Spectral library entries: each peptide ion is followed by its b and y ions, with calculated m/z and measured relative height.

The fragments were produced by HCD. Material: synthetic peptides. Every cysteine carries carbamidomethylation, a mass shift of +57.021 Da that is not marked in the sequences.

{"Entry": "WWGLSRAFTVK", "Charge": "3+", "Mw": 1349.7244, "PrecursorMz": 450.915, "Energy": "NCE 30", "mz_array": [147.113, 246.181, 347.229, 373.166, 404.737, 461.279, 489.790, 565.334, 582.830, 602.817, 808.468, 978.573], "intensity_array": [53, 15, 7, 3, 2, 7, 100, 2, 68, 60, 7, 8], "ion": ["y1", "y2", "y3", "b2", "y7²⁺", "y8²⁺", "y9²⁺", "y5", "y10²⁺", "b10²⁺", "y7", "y9"]}

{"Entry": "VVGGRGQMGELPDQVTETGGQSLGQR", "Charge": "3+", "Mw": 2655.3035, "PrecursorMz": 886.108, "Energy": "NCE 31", "mz_array": [175.119, 199.144, 256.166, 303.178, 360.199, 421.719, 452.236, 469.288, 473.283, 486.240, 516.757, 526.310, 542.782, 560.315, 567.281, 591.308, 616.815, 648.822, 654.368, 688.374, 712.851, 745.395, 762.385, 785.409, 786.884, 802.417, 812.909, 842.430, 843.426, 877.431, 903.464, 927.954, 971.473, 1032.507, 1084.557, 1133.555, 1229.591, 1232.623, 1296.636, 1360.682, 1424.695, 1475.708, 1523.763, 1572.761, 1624.811, 1753.854], "intensity_array": [8, 9, 1, 4, 27, 1, 3, 3, 10, 11, 1, 1, 6, 20, 2, 2, 1, 4, 6, 8, 13, 23, 12, 12, 16, 61, 3, 5, 7, 1, 61, 1, 63, 33, 100, 83, 5, 17, 14, 4, 7, 4, 6, 11, 1, 1], "ion": ["y1", "b2", "b3", "y2", "y3", "b9²⁺", "y9²⁺", "b5", "y4", "b10²⁺", "y10²⁺", "b6", "b11²⁺", "y5", "y11²⁺", "b12²⁺", "y12²⁺", "b13²⁺", "b7", "y6", "b14²⁺", "y7", "b15²⁺", "b8", "y15²⁺", "y8", "b16²⁺", "b9", "y16²⁺", "b17²⁺", "y9", "b18²⁺", "b10", "y10", "b11", "y11", "y24²⁺", "y12", "b13", "y13", "b14", "y14", "b15", "y15", "b16", "b17"]}

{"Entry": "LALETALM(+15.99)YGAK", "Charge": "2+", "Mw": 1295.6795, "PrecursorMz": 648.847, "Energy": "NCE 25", "mz_array": [147.113, 185.128, 218.150, 275.171, 298.213, 385.199, 427.255, 435.723, 438.235, 500.244, 528.303, 556.786, 585.270, 592.305, 599.340, 698.354, 712.424, 769.391, 859.459, 870.439, 999.482, 1022.523, 1079.544, 1112.566, 1150.581, 1183.603], "intensity_array": [5, 73, 4, 10, 35, 1, 23, 6, 15, 3, 9, 49, 21, 5, 10, 41, 3, 46, 3, 100, 64, 1, 1, 35, 1, 11], "ion": ["y1", "b2", "y2", "y3", "b3", "y7²⁺", "b4", "y8²⁺", "y4", "y9²⁺", "b5", "y10²⁺", "y5", "y11²⁺", "b6", "y6", "b7", "y7", "b8", "y8", "y9", "b9", "b10", "y10", "b11", "y11"]}

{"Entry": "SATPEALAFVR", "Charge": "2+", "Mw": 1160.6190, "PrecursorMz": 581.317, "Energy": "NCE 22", "mz_array": [159.076, 175.119, 260.124, 274.187, 357.177, 403.232, 421.256, 451.758, 486.219, 492.293, 502.282, 537.801, 557.257, 605.377, 670.341, 676.414, 741.378, 805.457, 888.446, 902.509, 987.515, 1003.557], "intensity_array": [7, 1, 17, 1, 1, 1, 2, 100, 1, 5, 34, 1, 1, 3, 1, 3, 1, 2, 1, 22, 1, 2], "ion": ["b2", "y1", "b3", "y2", "b4", "y7²⁺", "y3", "y8²⁺", "b5", "y4", "y9²⁺", "y10²⁺", "b6", "y5", "b7", "y6", "b8", "y7", "b9", "y8", "b10", "y9"]}

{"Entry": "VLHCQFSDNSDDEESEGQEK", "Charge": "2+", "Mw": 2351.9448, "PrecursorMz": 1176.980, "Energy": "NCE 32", "mz_array": [147.113, 213.160, 276.155, 350.219, 404.214, 461.235, 510.249, 590.278, 638.308, 677.310, 785.376, 806.353, 872.408, 935.395, 987.435, 1050.422, 1070.903, 1101.478, 1103.927, 1127.445, 1165.449, 1188.510, 1252.481, 1303.537, 1366.524, 1418.564, 1481.551, 1547.607, 1568.583, 1676.649, 1715.651, 1843.710, 1892.724], "intensity_array": [8, 3, 16, 100, 7, 56, 19, 18, 29, 44, 32, 17, 10, 28, 22, 24, 85, 10, 3, 8, 9, 3, 16, 10, 24, 12, 12, 7, 30, 9, 22, 7, 3], "ion": ["y1", "b2", "y2", "b3", "y3", "y4", "b4", "y5", "b5", "y6", "b6", "y7", "b7", "y8", "b8", "y9", "y18²⁺", "b9", "b19²⁺", "y19²⁺", "y10", "b10", "y11", "b11", "y12", "b12", "y13", "b13", "y14", "b14", "y15", "y16", "b16"]}

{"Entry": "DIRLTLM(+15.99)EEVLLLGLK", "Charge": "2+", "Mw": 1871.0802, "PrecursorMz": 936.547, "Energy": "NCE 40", "mz_array": [147.113, 229.118, 260.197, 317.218, 385.219, 430.302, 494.760, 498.303, 543.386, 559.282, 599.351, 608.816, 656.471, 665.358, 712.435, 859.471, 879.034, 988.513, 1117.556, 1216.624, 1329.708, 1442.792], "intensity_array": [83, 13, 46, 100, 17, 62, 30, 5, 24, 36, 13, 16, 12, 3, 28, 20, 4, 20, 55, 33, 21, 7], "ion": ["y1", "b2", "y2", "y3", "b3", "y4", "b8²⁺", "b4", "y5", "b9²⁺", "b5", "b10²⁺", "y6", "b11²⁺", "b6", "b7", "y15²⁺", "b8", "b9", "b10", "b11", "b12"]}

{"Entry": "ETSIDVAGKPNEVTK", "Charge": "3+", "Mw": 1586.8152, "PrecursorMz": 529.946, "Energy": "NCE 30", "mz_array": [147.113, 231.098, 248.160, 344.187, 347.229, 408.235, 436.745, 472.264, 521.798, 579.312, 590.314, 635.854, 679.370, 687.367, 721.362, 729.894, 815.462, 872.484, 943.521, 1157.616], "intensity_array": [8, 5, 9, 2, 2, 4, 13, 53, 34, 100, 1, 15, 35, 40, 1, 5, 3, 11, 10, 2], "ion": ["y1", "b2", "y2", "y6²⁺", "y3", "y7²⁺", "y8²⁺", "y9²⁺", "y10²⁺", "y11²⁺", "y5", "y12²⁺", "y13²⁺", "y6", "b14²⁺", "y14²⁺", "y7", "y8", "y9", "y11"]}

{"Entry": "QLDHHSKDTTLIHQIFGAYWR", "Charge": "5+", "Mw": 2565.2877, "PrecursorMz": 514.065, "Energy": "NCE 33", "mz_array": [175.119, 242.150, 262.634, 361.198, 509.595, 524.262, 552.281, 589.976, 595.299, 652.320, 695.360, 763.889, 799.389, 827.918], "intensity_array": [42, 11, 13, 92, 39, 100, 21, 9, 22, 83, 7, 13, 18, 9], "ion": ["y1", "b2", "y3²⁺", "y2", "b13³⁺", "y3", "b14³⁺", "b15³⁺", "y4", "y5", "b12²⁺", "b13²⁺", "y6", "b14²⁺"]}